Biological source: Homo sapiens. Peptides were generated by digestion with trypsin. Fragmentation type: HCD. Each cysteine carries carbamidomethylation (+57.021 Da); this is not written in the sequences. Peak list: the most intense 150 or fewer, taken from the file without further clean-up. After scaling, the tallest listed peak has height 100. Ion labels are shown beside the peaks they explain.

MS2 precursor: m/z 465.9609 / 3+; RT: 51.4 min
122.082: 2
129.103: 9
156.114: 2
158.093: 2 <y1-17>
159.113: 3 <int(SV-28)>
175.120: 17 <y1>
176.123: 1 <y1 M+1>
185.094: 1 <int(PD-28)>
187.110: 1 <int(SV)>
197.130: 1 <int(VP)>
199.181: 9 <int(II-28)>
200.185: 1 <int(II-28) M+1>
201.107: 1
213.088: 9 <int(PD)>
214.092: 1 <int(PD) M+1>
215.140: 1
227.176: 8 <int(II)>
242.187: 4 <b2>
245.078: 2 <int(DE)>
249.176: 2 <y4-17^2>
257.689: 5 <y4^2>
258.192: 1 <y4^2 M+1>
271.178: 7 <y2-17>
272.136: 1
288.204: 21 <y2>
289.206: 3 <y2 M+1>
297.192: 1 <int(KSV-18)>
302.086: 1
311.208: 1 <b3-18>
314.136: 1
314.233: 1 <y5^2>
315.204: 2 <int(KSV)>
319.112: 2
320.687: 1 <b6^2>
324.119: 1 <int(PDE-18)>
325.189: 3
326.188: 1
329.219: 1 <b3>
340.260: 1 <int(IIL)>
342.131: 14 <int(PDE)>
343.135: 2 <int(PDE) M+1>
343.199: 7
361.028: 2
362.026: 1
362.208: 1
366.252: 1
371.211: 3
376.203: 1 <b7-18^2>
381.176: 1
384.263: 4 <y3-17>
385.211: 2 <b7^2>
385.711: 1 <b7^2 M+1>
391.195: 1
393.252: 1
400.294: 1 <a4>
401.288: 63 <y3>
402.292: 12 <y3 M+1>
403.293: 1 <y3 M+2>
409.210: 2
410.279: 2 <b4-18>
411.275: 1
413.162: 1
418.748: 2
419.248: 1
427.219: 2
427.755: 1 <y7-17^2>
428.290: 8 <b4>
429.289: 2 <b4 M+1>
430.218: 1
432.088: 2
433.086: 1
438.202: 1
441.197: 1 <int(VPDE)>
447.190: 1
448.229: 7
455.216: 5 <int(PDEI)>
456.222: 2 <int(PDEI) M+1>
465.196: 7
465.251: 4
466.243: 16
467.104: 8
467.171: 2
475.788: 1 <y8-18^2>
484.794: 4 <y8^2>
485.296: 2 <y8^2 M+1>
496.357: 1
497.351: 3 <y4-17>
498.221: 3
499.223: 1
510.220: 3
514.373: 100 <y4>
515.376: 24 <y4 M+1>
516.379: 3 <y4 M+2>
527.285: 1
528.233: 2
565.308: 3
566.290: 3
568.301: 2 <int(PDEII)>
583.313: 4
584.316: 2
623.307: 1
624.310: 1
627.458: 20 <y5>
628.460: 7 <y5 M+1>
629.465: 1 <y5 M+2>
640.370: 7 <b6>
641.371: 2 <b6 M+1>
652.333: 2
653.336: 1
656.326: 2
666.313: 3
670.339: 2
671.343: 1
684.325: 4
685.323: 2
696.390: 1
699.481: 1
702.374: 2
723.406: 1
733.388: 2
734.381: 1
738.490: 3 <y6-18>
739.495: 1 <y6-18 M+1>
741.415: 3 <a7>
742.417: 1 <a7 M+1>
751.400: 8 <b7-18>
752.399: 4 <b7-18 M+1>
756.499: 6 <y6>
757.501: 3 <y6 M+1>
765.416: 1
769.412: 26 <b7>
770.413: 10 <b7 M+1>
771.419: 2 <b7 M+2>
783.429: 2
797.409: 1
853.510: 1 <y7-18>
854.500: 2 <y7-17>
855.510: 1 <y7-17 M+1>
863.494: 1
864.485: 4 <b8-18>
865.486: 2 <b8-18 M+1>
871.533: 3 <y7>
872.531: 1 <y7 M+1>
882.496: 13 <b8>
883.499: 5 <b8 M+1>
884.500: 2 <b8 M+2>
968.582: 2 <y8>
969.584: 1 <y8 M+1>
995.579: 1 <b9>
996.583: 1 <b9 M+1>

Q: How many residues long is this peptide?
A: Residue count: 12.

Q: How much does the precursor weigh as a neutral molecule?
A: By the relation M = (m/z − 1.00728) × 3, M is 1394.861 Da.

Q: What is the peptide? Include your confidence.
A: LKSVPDEIILLR
ID confidence: strong, 95%

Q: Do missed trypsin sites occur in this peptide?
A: 1 in total, after K2.

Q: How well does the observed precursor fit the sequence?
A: Error +8.0 ppm vs. calculated m/z 465.9572.